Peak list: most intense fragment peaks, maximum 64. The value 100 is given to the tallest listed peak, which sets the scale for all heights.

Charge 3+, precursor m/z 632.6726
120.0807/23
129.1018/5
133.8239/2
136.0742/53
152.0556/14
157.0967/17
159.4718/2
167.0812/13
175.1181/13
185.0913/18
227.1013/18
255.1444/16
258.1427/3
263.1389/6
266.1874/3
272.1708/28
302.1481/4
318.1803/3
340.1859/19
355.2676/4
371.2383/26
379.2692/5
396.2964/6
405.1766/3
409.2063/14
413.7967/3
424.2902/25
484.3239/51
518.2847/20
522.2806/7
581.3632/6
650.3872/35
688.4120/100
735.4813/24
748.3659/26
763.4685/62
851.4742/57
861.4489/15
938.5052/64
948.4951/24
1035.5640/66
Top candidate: KLS(ph)LPEIPSYGFLVPR (99%)
PTMs: phosphorylation on S3
Monoisotopic mass: 1894.9958 Da
Share of listed intensity explained: 85%
Bond coverage: 9 of 15
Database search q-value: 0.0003
Source protein: Cas scaffolding protein family member 4 (CASS4, Q9NQ75)
Precursor neutral mass: 1894.996 Da
Order not fixed by the main ion series: K1-E6, G11-F12
Annotation:
120.0807/23 (immonium F)
129.1018/5 (?)
133.8239/2 (?)
136.0742/53 (immonium Y)
152.0556/14 (?)
157.0967/17 (internal PS-CO)
159.4718/2 (?)
167.0812/13 (internal PS-H2O)
175.1181/13 (y1)
185.0913/18 (internal PS)
227.1013/18 (internal PE)
255.1444/16 (y2-NH3)
258.1427/3 (?)
263.1389/6 (?)
266.1874/3 (?)
272.1708/28 (y2)
302.1481/4 (?)
318.1803/3 (internal GFL)
340.1859/19 (internal LPE)
355.2676/4 (?)
371.2383/26 (y3)
379.2692/5 (?)
396.2964/6 (?)
405.1766/3 (internal PSYG)
409.2063/14 (?)
413.7967/3 (?)
424.2902/25 (b4-H3PO4)
484.3239/51 (y4)
518.2847/20 (y9++)
522.2806/7 (?)
581.3632/6 (?)
650.3872/35 (b6-H3PO4)
688.4120/100 (y6)
735.4813/24 (?)
748.3659/26 (b6)
763.4685/62 (b7-H3PO4)
851.4742/57 (y7)
861.4489/15 (b7)
938.5052/64 (y8)
948.4951/24 (?)
1035.5640/66 (y9)

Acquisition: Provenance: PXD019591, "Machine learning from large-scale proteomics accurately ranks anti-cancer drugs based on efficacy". The sample was sourced from Homo sapiens. Conditions of this sample: material: cancer cell line. The proteins underwent trypsin digestion. Source instrument: Q Exactive Plus.